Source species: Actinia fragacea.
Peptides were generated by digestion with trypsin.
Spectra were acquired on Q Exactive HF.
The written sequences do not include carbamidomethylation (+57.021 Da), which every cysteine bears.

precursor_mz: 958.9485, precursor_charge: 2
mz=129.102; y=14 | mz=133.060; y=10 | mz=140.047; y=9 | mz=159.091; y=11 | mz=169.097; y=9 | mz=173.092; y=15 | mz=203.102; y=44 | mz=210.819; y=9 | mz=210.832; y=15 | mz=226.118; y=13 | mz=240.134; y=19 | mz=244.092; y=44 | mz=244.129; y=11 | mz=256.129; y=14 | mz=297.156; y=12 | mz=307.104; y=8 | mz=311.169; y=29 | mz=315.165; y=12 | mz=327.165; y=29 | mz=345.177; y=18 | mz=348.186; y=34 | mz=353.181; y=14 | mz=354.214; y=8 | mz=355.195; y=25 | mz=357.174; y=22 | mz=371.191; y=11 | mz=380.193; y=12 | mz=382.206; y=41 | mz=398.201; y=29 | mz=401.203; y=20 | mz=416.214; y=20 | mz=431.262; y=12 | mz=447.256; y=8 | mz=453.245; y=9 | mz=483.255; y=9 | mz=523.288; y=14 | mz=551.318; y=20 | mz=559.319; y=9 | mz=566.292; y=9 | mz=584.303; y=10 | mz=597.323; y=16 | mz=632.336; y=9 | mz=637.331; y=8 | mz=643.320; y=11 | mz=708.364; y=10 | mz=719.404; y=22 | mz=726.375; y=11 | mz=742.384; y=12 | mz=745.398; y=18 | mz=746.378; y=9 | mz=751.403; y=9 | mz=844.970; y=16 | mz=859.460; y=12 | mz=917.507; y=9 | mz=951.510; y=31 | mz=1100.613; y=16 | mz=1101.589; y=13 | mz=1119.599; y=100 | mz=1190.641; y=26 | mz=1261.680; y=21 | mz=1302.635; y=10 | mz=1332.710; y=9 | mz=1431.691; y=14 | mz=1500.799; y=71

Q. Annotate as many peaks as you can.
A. y3+ at 348.186, y4+ at 447.256, y6+ at 632.336, y7+ at 746.378, y8+ at 859.460, y12+ at 1302.635, y13+ at 1431.691, b2+ at 244.092, b3+ at 357.174, y1-H2O+ at 129.102, y2-NH3+ at 244.129

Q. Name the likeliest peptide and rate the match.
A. DQLEESNNQLNNAVSNK
Confidence: 0.99
Alternatives: n/a